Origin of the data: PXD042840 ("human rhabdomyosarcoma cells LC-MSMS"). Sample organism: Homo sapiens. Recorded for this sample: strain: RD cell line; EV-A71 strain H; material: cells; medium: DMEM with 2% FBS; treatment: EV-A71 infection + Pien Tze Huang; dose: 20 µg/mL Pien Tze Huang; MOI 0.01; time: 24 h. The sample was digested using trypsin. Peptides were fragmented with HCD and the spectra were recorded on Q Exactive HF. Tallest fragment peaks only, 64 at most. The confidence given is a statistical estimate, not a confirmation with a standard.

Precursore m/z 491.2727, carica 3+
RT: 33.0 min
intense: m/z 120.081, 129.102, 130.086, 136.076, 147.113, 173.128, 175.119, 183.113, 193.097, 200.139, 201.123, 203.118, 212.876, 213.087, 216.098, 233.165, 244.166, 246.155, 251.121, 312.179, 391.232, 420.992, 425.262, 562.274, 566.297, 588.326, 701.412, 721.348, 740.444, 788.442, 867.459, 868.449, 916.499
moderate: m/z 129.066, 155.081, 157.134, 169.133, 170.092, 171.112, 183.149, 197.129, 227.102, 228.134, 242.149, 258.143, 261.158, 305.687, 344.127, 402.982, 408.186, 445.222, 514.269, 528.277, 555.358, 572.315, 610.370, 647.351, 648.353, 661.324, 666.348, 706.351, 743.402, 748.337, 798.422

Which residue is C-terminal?
It is arginine (R).

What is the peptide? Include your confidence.
QVLSQQSLYLHR
Chance of being right: 0.99

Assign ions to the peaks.
immonium Y at 136.08 | y1 at 175.12 | a2 at 200.14 | b2 at 228.13 | y2 at 312.18 | y3 at 425.26 | y8-17^2 at 514.27 | y9^2 at 566.30 | y4 at 588.33 | y5 at 701.41 | y6 at 788.44 | b8-17 at 867.46 | y7 at 916.50

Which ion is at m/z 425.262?
The signal at m/z 425.262 corresponds to y3, namely the last 3 residues (LHR), charge 1+.